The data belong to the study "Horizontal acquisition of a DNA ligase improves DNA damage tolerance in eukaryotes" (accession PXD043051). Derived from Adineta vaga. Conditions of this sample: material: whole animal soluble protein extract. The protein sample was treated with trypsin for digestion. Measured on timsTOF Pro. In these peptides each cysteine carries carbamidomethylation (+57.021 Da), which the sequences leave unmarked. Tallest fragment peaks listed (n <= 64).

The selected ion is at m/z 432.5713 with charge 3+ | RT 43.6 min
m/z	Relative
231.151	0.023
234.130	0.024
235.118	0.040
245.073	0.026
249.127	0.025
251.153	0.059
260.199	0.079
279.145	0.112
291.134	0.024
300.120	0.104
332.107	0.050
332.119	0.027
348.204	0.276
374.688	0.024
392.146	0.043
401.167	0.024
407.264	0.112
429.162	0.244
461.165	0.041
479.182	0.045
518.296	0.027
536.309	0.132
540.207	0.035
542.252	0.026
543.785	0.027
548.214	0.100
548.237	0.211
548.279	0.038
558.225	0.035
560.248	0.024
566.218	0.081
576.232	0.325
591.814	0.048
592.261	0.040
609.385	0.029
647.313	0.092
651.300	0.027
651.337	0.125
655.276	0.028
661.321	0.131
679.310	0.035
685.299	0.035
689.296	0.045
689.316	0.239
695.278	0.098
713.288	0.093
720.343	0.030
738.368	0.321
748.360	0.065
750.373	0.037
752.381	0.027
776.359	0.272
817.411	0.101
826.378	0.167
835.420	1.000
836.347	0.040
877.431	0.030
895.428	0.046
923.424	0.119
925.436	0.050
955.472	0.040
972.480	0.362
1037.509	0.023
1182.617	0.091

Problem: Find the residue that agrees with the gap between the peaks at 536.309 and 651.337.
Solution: With a residue mass of 115.027, aspartate (D) matches the gap of 115.028.

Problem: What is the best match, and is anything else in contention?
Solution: IPIHPSDEFLK (prob. 99%)

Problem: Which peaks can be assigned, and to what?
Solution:
260.199 y2
407.264 y3
536.309 y4
651.337 y5
738.368 y6
835.420 y7
972.480 y8
1182.617 y10
591.814 y10++
231.151 b4++
518.296 y4-H2O
817.411 y7-H2O
300.120 int(PSD)
332.107 int(SDE)
348.204 int(PIH)
392.146 int(DEF)
429.162 int(PSDE)
576.232 int(PSDEF)
647.313 int(PIHPSD)
689.316 int(PSDEFL)

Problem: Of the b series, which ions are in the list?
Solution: b4.